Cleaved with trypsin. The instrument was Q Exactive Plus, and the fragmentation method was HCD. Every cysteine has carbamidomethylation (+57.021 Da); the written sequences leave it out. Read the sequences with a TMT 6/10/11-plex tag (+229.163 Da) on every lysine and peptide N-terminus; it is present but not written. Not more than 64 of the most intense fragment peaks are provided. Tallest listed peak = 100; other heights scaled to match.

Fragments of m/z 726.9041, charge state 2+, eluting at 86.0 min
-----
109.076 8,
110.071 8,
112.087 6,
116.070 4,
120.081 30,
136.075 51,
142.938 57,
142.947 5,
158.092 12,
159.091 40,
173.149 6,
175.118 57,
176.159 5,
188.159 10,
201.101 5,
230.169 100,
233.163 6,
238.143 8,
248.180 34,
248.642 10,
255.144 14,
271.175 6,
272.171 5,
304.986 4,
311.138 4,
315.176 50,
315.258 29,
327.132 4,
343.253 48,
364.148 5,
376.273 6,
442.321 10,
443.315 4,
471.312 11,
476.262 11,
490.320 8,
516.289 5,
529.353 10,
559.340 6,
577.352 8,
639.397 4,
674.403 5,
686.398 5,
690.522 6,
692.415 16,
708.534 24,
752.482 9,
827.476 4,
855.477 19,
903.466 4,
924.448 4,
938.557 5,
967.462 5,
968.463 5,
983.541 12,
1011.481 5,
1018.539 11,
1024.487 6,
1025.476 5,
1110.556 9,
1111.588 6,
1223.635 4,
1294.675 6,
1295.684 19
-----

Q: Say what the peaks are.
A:
112.09: imm R-NH3
120.08: imm F
136.08: imm Y
158.09: y1-NH3
175.12: y1
230.17: whole tag
271.18: y2-NH3
315.26: a1
343.25: b1
442.32: b2
529.35: b3
674.40: b4-H2O
692.42: b4
855.48: b5
924.45: y6
1011.48: y7
1018.54: b6
1110.56: y8

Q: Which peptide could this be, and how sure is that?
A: LVSYYYFLR
Assignment confidence: 99%

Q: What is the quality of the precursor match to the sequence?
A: Calculated m/z: 726.9081; error: -5.5 ppm.

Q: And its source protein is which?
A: Heparan sulfate 2-O-sulfotransferase 1 (Hs2st1, Q8R3H7), residues 170 to 178.

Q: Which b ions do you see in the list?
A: b1, b2, b3, b4, b5 and b6.